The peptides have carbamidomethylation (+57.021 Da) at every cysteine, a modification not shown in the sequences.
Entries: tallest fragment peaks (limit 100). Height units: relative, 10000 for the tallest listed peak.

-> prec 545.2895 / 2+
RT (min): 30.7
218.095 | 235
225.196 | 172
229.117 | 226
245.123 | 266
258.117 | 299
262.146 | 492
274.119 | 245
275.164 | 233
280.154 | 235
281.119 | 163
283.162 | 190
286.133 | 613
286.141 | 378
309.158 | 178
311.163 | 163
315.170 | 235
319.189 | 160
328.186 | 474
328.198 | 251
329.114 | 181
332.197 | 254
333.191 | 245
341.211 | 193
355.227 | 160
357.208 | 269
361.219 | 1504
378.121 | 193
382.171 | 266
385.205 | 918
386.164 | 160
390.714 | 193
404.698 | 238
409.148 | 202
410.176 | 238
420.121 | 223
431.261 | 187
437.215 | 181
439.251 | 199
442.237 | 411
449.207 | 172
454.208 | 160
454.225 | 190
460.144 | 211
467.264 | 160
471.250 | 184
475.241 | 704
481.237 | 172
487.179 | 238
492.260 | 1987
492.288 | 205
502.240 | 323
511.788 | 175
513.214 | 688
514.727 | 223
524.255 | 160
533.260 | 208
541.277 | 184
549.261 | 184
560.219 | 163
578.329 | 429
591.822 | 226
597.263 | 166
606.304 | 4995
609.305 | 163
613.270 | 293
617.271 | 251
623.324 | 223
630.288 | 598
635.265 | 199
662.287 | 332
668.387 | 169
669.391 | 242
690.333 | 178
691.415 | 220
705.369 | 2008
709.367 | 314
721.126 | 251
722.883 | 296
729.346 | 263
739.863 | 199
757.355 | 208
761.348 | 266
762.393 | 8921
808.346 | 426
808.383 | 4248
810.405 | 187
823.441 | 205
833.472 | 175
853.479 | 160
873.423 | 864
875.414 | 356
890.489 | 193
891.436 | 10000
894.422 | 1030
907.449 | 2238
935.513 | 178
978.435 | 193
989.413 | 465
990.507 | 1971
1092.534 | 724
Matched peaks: 361.219 (y(3)), 492.260 (y(4)), 606.304 (y(5)), 705.369 (y(6)), 762.393 (y(7)), 891.436 (y(8)), 990.507 (y(9)), 328.186 (b(3)), 385.205 (b(4)), 245.123 (y(2)-NH3), 873.423 (y(8)-H2O), 437.215 (y(8)-H2O 2+), 810.405 (b(8)-H2O), 229.117 (internal VE), 286.141 (internal VEG)
Peptide call: VVEGVNMVSR
Confidence: 99%
Mods: none
Error: -0.4 ppm
Source protein: Large ribosomal subunit protein uL24 (rplX, B8H4E5)
Location: 36-45
Organism: Caulobacter vibrioides
Observed mass: 1088.564 Da
Peptide ends: one end was not made by the enzyme
Residues whose order the peaks leave open: V8-R10

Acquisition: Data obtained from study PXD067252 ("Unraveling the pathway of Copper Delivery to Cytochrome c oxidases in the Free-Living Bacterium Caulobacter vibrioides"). The sample originates from Caulobacter vibrioides NA1000. Experimental condition: strain: NA1000; material: whole cells. Cleavage enzyme: trypsin. Measurements were performed with timsTOF Pro as the instrument.